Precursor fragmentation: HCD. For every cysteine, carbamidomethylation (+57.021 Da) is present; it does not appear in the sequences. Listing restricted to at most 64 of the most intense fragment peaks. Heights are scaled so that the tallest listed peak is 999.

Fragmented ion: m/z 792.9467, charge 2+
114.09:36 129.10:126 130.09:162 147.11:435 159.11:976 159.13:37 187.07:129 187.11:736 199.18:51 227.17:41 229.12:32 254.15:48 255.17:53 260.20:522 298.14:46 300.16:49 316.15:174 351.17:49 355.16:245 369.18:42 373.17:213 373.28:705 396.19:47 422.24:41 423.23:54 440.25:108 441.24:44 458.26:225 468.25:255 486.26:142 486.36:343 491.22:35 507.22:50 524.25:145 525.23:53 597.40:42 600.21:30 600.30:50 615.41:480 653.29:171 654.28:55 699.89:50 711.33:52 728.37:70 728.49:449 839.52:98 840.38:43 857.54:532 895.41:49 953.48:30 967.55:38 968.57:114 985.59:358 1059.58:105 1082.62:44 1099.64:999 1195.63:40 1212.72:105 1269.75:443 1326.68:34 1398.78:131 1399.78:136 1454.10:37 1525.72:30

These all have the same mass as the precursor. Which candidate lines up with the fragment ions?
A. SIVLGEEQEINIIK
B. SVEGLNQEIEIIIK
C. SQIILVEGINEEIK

B, i.e. SVEGLNQEIEIIIK. Matching the b and y ions to the spectrum gives 4 for A, 17 for B and 2 for C.

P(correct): 0.99
Ions assigned:
129.10: y1-H2O
130.09: y1-NH3
147.11: y1
159.11: a2
187.07: internal EG
187.11: b2
199.18: internal II-CO
227.17: internal II
229.12: internal VE
260.20: y2
298.14: b3-H2O
300.16: internal EGL
316.15: b3
355.16: b4-H2O
373.17: b4
373.28: y3
458.26: a5
468.25: b5-H2O
486.26: b5
486.36: y4
597.40: y5-H2O
600.30: b6
615.41: y5
711.33: b7-NH3
728.49: y6
839.52: y7-H2O
857.54: y7
968.57: y8-NH3
985.59: y8
1099.64: y9
1212.72: y10
1269.75: y11
1398.78: y12
1399.78: y12 isotope